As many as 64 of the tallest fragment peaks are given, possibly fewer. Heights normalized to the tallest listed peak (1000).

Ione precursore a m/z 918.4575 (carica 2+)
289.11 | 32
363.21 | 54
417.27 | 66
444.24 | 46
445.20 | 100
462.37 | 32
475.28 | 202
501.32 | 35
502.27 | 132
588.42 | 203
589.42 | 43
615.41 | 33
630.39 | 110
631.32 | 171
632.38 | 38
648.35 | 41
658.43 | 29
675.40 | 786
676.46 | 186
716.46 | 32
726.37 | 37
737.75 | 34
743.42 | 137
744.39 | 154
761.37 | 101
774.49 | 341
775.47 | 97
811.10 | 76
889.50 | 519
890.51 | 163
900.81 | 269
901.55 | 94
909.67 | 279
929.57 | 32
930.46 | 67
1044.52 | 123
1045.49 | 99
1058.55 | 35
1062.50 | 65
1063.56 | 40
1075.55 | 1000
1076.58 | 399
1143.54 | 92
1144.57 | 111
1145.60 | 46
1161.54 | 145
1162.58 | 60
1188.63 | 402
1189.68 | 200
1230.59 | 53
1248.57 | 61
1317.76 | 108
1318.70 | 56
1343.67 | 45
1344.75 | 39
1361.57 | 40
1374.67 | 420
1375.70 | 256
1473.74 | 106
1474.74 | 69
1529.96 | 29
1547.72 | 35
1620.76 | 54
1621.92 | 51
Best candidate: QSFVGEIWDVSLWNR (very strong)
Chemical formula: C85H122N22O24 | Precursor mass error: +0.1 ppm | Share of listed intensity explained: 92% | Order not shown by the fragments: Q1-S2, N14-R15
Peak annotations:
y2 289.11
y3 475.28
y4 588.42
y5 675.40
y6 774.49
y7 889.50
y8 1075.55
y9 1188.63
y10 1317.76
y11 1374.67
y12 1473.74
y13 1620.76
y13++ 811.10
b3 363.21
b4 462.37
b6 648.35
b7 761.37
b9 1062.50
b10 1161.54
b11 1248.57
b12 1361.57
b13 1547.72
y5-NH3 658.43
y8-NH3 1058.55
b4-H2O 444.24
b4-NH3 445.20
b5-H2O 501.32
b5-NH3 502.27
b6-H2O 630.39
b6-NH3 631.32
b7-H2O 743.42
b7-NH3 744.39
b8-H2O 929.57
b8-NH3 930.46
b9-H2O 1044.52
b10-H2O 1143.54
b10-NH3 1144.57
b11-H2O 1230.59
b12-H2O 1343.67
parent-H2O++ 909.67
y4 M+1 589.42
b6-NH3 M+1 632.38
y5 M+1 676.46
y6 M+1 775.47
y7 M+1 890.51
b9 M+1 1063.56
y8 M+1 1076.58
b10-NH3 M+1 1145.60
b10 M+1 1162.58
y9 M+1 1189.68
y10 M+1 1318.70
y11 M+1 1375.70
y12 M+1 1474.74
y13 M+1 1621.92

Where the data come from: The protease here was trypsin. These are CID spectra acquired on LTQ Orbitrap Velos. Fragment tolerance: 0.5 m/z.